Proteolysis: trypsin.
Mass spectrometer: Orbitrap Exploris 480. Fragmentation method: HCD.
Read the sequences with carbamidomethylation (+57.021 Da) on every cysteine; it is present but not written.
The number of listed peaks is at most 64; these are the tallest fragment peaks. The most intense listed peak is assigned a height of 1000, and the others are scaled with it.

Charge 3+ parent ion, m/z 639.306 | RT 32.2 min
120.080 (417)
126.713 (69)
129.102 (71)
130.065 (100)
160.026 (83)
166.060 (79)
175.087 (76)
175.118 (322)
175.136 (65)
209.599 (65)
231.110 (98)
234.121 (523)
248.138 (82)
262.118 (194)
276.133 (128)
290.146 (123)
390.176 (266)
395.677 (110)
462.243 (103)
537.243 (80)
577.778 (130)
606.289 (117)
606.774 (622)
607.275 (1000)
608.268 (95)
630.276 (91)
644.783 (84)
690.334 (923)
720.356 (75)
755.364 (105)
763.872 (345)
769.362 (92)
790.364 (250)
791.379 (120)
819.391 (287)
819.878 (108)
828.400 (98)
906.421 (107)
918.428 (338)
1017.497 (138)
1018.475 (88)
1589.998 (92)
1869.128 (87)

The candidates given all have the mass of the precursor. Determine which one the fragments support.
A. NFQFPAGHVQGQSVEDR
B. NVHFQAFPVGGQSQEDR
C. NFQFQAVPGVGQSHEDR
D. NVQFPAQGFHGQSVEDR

A fits best. Matched b and y ions by option: 12 for A, 2 for B, 7 for C and 3 for D.

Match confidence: 0.99
Matched peaks: 120.080 imm. F, 175.118 y1, 234.121 a2, 248.138 int FQ-CO, 262.118 b2, 276.133 int FQ, 290.146 y2, 390.176 b3, 462.243 int PAGHV, 537.243 b4, 577.778 y10^2, 606.289 y11^2, 690.334 y13^2, 755.364 y14-NH3^2, 763.872 y14^2, 790.364 y7, 819.391 y15-NH3^2, 918.428 y8, 1017.497 y9